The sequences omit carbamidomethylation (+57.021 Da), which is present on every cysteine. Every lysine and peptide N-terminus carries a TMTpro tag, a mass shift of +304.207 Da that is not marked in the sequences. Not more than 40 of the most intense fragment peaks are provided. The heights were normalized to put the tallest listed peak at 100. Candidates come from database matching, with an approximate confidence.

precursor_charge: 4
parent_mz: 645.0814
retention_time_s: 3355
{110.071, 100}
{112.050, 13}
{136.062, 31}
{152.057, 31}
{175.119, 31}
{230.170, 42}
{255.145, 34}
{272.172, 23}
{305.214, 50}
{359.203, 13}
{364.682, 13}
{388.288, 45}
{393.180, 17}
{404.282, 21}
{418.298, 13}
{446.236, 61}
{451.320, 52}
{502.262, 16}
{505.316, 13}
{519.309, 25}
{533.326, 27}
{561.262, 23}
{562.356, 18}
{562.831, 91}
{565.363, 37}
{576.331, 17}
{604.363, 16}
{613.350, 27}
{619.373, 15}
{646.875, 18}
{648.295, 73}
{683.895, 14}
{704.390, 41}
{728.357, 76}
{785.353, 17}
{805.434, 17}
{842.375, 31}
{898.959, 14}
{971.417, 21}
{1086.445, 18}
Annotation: 175.12: y1, 255.15: y2-NH3, 272.17: y2, 305.21: cleaved tag, 364.68: y6²⁺, 502.26: y4, 505.32: b4²⁺, 562.83: b5²⁺, 646.88: b7²⁺, 728.36: y6
ID: QGSKDPAEGDGAQPEETPR
Reliability: 0.90
PTMs: only the fixed ones
Calculated mass: 2576.2964 Da
Mass error: +0.0 ppm
Share of listed intensity explained: 29%
Bond coverage: 7 of 18
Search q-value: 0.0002
Protein match: Neutral alpha-glucosidase AB (GANAB, Q14697)
Neutral mass: 2576.296 Da
Residues whose order the peaks leave open: Q1-K4, P6-A7, E8-Q13, P14-E15, E16-T17

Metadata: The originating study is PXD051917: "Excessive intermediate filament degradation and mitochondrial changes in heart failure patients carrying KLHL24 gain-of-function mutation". Sample from Homo sapiens. Protease used: trypsin. Which instrument and fragmentation? Orbitrap Exploris 480 and HCD.